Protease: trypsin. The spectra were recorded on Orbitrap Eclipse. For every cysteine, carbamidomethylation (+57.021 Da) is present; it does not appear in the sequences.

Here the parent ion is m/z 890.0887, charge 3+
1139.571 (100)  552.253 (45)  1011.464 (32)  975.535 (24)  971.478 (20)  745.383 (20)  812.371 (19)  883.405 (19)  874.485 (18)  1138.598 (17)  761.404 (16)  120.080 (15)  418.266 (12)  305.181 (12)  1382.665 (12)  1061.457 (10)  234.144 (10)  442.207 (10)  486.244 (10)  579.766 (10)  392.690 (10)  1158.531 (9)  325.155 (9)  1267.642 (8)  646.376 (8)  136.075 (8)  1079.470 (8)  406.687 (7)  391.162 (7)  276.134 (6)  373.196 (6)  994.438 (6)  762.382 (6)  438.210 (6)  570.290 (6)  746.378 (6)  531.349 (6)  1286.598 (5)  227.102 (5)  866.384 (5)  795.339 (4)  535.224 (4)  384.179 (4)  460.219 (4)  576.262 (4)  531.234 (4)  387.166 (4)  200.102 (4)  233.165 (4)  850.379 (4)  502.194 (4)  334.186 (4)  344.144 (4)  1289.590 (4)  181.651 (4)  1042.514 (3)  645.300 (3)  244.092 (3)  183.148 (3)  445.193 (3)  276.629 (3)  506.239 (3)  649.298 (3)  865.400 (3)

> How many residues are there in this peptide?
23 residues in total.

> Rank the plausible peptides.
HSVNNPYAQFQDEYTLDDILASK
Estimated confidence: 99%
Competing matches: none

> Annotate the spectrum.
234.144 y(2), 305.181 y(3), 418.266 y(4), 531.349 y(5), 646.376 y(6), 761.404 y(7), 874.485 y(8), 975.535 y(9), 1138.598 y(10), 1267.642 y(11), 1382.665 y(12), 438.210 b(4), 552.253 b(5), 276.629 b(5)(2+), 649.298 b(6), 325.155 b(6)(2+), 812.371 b(7), 406.687 b(7)(2+), 883.405 b(8), 442.207 b(8)(2+), 1011.464 b(9), 506.239 b(9)(2+), 1158.531 b(10), 579.766 b(10)(2+), 1286.598 b(11), 535.224 b(5)-NH3, 795.339 b(7)-NH3, 865.400 b(8)-H2O, 866.384 b(8)-NH3, 994.438 b(9)-NH3, 200.102 int AQ, 244.092 int QD, 276.134 int QF, 344.144 int LDD, 391.162 int FQD, 445.193 int TLDD, 460.219 int PYAQ, 120.080 Imm-F, 136.075 Imm-Y

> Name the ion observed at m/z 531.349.
The ion y(5) gives the peak at m/z 531.349; it corresponds to the last 5 residues (ILASK), charge 1+.